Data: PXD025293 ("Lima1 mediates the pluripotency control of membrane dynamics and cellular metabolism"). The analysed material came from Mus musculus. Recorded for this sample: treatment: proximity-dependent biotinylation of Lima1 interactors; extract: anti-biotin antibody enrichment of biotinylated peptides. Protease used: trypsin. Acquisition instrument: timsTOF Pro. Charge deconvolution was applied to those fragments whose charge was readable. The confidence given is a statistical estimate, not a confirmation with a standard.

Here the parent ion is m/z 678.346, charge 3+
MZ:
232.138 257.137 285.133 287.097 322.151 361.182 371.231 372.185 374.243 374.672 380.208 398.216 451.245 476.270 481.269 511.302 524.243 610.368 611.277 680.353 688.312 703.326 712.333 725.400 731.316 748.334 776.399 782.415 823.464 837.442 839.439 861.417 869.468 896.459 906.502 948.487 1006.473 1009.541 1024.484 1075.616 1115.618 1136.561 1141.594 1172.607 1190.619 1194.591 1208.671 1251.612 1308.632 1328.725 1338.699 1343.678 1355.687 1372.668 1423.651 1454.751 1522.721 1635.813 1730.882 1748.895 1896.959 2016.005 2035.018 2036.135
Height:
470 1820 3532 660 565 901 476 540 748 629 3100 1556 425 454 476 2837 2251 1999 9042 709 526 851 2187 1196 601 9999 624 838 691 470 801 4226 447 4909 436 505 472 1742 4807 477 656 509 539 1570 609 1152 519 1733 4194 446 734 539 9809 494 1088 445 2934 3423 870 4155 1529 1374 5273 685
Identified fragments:
mz,ion
232.138,y2
257.137,a2
285.133,b2
287.097,internal-DGGG
361.182,y3
374.243,internal-FLL
374.672,y6^2
380.208,b3-H2O
398.216,b3
511.302,b4
524.243,y4
610.368,b5
611.277,y5
703.326,y13-H2O^2
712.333,y13^2
725.400,b6
731.316,y6-NH3
748.334,y6
782.415,b7
839.439,b8
861.417,y7
896.459,b9
948.487,y17^2
1006.473,y8-H2O
1009.541,b10
1024.484,y8
1172.607,b11
1194.591,y10
1251.612,y11
1308.632,y12
1423.651,y13
1522.721,y14
1635.813,y15
1730.882,y16-H2O
1748.895,y16
Best match: HFLLVDGGGIYLHSYEGR
Estimated probability: 0.99
Modified residues: none
Molecular formula: C94H137N25O26
Calculated mass: 2032.0167 Da
Share of listed intensity explained: 73%
Bond coverage: 16 of 17
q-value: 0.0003
Source protein: Intraflagellar transport protein 80 homolog (Ift80, Q8K057)
Order taken from the database: G17-R18